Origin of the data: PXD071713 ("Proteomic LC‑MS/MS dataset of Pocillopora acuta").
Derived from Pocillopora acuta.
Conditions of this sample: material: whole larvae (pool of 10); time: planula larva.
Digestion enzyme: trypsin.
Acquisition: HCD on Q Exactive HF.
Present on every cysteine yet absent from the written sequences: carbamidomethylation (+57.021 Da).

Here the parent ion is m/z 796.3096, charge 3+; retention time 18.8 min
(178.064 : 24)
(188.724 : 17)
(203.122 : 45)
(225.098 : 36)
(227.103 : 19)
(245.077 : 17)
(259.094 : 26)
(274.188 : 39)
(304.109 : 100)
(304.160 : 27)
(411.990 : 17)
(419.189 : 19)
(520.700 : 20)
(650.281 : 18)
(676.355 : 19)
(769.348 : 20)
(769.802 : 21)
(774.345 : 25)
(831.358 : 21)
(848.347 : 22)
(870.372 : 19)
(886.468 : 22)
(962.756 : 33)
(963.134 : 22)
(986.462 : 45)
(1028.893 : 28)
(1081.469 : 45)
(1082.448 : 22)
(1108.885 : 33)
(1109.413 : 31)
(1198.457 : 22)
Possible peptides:
#1 AVCCSDGVHCCPNGYTCDVR (probable)
PTMs: only the fixed ones
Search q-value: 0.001
Measured neutral mass: 2385.907 Da
Explained peaks:
274.188	y2+
650.281	y5+
769.802	y12++
870.372	y7+
1028.893	y17++
1081.469	y9+
1108.885	y18++